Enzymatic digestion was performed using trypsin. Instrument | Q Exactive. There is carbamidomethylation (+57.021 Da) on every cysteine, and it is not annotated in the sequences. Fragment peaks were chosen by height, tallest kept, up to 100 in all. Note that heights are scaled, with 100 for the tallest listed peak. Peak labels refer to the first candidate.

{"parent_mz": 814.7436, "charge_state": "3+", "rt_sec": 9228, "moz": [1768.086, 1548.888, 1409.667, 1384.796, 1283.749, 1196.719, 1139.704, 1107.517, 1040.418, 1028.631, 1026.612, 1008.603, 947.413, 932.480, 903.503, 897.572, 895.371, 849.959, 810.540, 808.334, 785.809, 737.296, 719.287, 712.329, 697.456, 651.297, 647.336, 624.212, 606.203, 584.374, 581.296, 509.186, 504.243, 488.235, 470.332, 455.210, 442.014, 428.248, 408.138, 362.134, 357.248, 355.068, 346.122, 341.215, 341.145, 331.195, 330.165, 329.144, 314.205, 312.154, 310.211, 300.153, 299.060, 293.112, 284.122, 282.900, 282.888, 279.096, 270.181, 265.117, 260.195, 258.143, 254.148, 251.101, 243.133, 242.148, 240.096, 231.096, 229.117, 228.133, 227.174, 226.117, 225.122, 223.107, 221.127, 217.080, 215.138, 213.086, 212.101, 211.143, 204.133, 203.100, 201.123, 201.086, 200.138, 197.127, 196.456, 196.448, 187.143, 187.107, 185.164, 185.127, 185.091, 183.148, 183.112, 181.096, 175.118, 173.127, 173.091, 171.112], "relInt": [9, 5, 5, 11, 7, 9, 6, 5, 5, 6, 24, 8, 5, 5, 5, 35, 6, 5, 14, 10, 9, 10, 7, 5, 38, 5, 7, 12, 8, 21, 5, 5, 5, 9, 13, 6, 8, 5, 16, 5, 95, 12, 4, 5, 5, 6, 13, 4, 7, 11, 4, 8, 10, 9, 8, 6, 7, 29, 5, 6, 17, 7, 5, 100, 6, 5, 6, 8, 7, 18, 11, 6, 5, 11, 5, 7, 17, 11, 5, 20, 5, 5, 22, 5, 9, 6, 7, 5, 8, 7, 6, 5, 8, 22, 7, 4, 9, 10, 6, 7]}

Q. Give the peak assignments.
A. 260.195 (y2); 357.248 (y3); 470.332 (y4); 584.374 (y5); 697.456 (y6); 810.540 (y7); 897.572 (y8); 1026.612 (y9); 1139.704 (y10); 1196.719 (y11); 1283.749 (y12); 1384.796 (y13); 279.096 (b2); 408.138 (b3); 509.186 (b4); 624.212 (b5); 737.296 (b6); 808.334 (b7); 895.371 (b8); 1008.603 (y9-18); 606.203 (b5-18); 719.287 (b6-18); 1040.418 (b9-18); 251.101 (a2); 171.112 (internal GL); 173.127 (internal SL-28); 183.112 (internal SL-18); 183.148 (internal IP-28); 185.127 (internal LA); 200.138 (internal LN-28); 201.123 (internal SL); 203.100 (internal ET-28); 211.143 (internal IP); 213.086 (internal ET-18); 215.138 (internal LE-28); 217.080 (internal TD); 225.122 (internal LE-18); 227.174 (internal LL); 228.133 (internal LN); 229.117 (internal DL); 231.096 (internal ET); 243.133 (internal LE); 258.143 (internal SGL); 265.117 (internal YT); 293.112 (internal YE); 300.153 (internal DLA); 312.154 (internal TDL-18); 314.205 (internal SLL); 330.165 (internal TDL); 341.215 (internal LLN); 346.122 (internal ETD); 428.248 (internal SLLN)

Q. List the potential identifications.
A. DYETDLASYTSGLESLLNIPIK (good)

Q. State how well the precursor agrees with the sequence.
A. m/z calculated: 814.7477. Resulting error: -5.1 ppm.

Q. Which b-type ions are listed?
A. b2, b3, b4, b5, b6, b7 and b8.

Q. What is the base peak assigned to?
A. m/z 251.101, ion a2, the first 2 residues (DY), charge 1+, minus CO.